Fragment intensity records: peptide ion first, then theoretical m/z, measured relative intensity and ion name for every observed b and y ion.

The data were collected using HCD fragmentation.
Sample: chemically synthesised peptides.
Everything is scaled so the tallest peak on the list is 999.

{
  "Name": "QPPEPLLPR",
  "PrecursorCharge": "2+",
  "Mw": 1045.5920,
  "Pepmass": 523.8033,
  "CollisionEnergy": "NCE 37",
  "peak_list": {"175.119": [70, "y1"], "272.172": [240, "y2"], "298.200": [100, "y5^2"], "385.256": [90, "y3"], "411.248": [10, "y7^2"], "459.774": [50, "y8^2"], "498.340": [50, "y4"], "595.393": [959, "y5"], "724.435": [60, "y6"], "821.488": [999, "y7"]}
}

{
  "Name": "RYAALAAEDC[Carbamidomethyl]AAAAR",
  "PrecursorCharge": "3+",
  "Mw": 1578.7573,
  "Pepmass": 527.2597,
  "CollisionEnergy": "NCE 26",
  "peak_list": {"175.119": [110, "y1"], "246.156": [100, "y2"], "310.153": [60, "y6^2"], "317.193": [300, "y3"], "323.687": [170, "b6^2"], "359.206": [110, "b7^2"], "367.666": [50, "y7^2"], "388.230": [559, "y4"], "391.209": [30, "b3"], "423.727": [60, "b8^2"], "432.187": [30, "y8^2"], "459.267": [549, "y5"], "462.246": [190, "b4"], "561.256": [40, "b10^2"], "575.330": [539, "b5"], "619.298": [509, "y6"], "646.367": [999, "b6"], "717.404": [559, "b7"], "734.325": [689, "y7"], "846.447": [190, "b8"], "863.368": [280, "y8"], "934.405": [150, "y9"], "961.474": [200, "b9"]}
}

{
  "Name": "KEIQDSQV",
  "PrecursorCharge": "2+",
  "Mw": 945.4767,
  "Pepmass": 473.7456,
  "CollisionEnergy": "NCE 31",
  "peak_list": {"118.086": [729, "y1"], "258.145": [150, "b2"], "351.177": [200, "b6^2"], "371.229": [669, "b3"], "499.287": [400, "b4"], "614.314": [999, "b5"], "701.346": [649, "b6"], "829.405": [529, "b7"]}
}

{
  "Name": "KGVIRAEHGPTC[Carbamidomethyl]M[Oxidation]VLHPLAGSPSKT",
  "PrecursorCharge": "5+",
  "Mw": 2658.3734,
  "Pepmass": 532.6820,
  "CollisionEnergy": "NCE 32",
  "peak_list": {"120.066": [307, "y1"], "216.626": [346, "y4^2"], "248.160": [461, "y2"], "297.843": [115, "b8^3"], "316.851": [77, "b9^3"], "335.193": [115, "y3"], "382.884": [154, "b11^3"], "429.240": [999, "y9^2"], "432.245": [845, "y4"], "436.228": [154, "b12^3"], "446.262": [538, "b8^2"], "474.772": [884, "b9^2"], "485.239": [307, "b13^3"], "497.769": [154, "y10^2"], "505.255": [115, "y14^3"], "518.262": [115, "b14^3"], "519.277": [154, "y5"], "523.299": [77, "b10^2"], "554.311": [115, "y11^2"], "571.288": [115, "y16^3"], "573.823": [269, "b11^2"], "576.299": [346, "y6"], "590.296": [154, "y17^3"], "601.643": [576, "b16^3"], "603.846": [154, "y12^2"], "647.336": [807, "y7"], "653.838": [154, "b12^2"], "671.689": [307, "b18^3"], "677.363": [231, "y13^2"], "695.368": [384, "b19^3"], "714.375": [576, "b20^3"], "727.356": [346, "b13^2"], "743.386": [423, "b21^3"], "757.379": [192, "y14^2"], "760.420": [192, "y8"], "776.890": [384, "b14^2"], "807.903": [77, "y15^2"], "825.426": [192, "y23^3"], "833.432": [384, "b15^2"], "857.473": [423, "y9"], "891.516": [115, "b8"], "901.961": [231, "b16^2"]}
}

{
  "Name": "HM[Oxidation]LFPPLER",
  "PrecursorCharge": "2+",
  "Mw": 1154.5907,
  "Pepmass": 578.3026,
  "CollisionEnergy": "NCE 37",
  "peak_list": {"175.119": [310, "y1"], "285.102": [310, "b2"], "304.162": [20, "y2"], "306.179": [30, "y5^2"], "321.657": [10, "b5^2"], "398.186": [80, "b3"], "514.298": [90, "y4"], "545.254": [70, "b4"], "611.351": [999, "y5"], "758.420": [320, "y6"], "871.504": [629, "y7"], "1018.539": [70, "y8"]}
}